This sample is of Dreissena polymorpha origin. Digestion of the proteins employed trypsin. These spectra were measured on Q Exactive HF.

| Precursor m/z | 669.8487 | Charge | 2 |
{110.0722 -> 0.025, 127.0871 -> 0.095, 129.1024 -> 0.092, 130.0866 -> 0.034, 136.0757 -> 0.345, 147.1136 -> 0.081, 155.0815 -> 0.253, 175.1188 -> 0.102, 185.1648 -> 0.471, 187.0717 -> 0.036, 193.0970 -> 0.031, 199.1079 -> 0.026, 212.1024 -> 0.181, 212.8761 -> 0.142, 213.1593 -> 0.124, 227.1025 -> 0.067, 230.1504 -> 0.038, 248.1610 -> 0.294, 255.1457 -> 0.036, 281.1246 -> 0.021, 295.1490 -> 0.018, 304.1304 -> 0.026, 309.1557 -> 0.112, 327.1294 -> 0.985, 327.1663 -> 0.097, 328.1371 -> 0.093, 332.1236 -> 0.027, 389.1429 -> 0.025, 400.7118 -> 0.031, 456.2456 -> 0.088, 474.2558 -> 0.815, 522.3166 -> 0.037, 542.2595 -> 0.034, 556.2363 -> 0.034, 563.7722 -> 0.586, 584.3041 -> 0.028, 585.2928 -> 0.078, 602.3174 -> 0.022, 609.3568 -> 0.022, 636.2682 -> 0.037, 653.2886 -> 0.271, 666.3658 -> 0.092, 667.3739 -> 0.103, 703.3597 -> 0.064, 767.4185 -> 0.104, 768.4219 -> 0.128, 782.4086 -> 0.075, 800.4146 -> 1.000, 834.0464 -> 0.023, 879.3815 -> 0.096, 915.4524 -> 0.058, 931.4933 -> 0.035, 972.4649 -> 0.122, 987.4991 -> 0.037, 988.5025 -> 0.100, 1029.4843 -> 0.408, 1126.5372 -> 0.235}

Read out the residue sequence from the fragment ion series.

Precursor (2+) at m/z 669.8487: neutral mass 1337.683 Da.

Start at 19.018 (water plus a proton) and follow the y series from the C-terminus:
y1 147.1136: +128.0958 = K
y2 248.1610: +101.0474 = T
y4 474.2558: +226.0948 = a gap that may be E + P (this step gives no order)
y5 602.3174: +128.0616 = Q
y6 703.3597: +101.0423 = T
y7 800.4146: +97.0549 = P
y8 915.4524: +115.0378 = D
y9 972.4649: +57.0125 = G
y10 1029.4843: +57.0194 = G
y11 1126.5372: +97.0529 = P
The whole peptide (MH+) lies 212.15 above the last y ion, matching a gap that may be L/I + V (this step gives no order)

The steps fix (212.15 Da)PGGDPTQ(226.0948 Da)TK, where a mass stands for residues that they leave open.

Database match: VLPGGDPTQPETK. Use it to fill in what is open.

212.15 = VL (calculated 212.152)
226.0948 = PE (calculated 226.095)
Its calculated mass is 1337.683 Da, and the precursor gives 1337.683.

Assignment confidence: 99%
Peak assignments:
147.1136 y1
248.1610 y2
474.2558 y4
602.3174 y5
703.3597 y6
800.4146 y7
400.7118 y7^2
915.4524 y8
972.4649 y9
1029.4843 y10
1126.5372 y11
563.7722 y11^2
213.1593 b2
129.1024 y1-H2O
130.0866 y1-NH3
230.1504 y2-H2O
456.2456 y4-H2O
584.3041 y5-H2O
585.2928 y5-NH3
782.4086 y7-H2O
185.1648 a2
127.0871 internal-PG-CO
155.0815 internal-PG
199.1079 internal-PT
212.1024 internal-PGG
227.1025 internal-PE
309.1557 internal-PTQ-H2O
327.1294 internal-PGGD
327.1663 internal-PTQ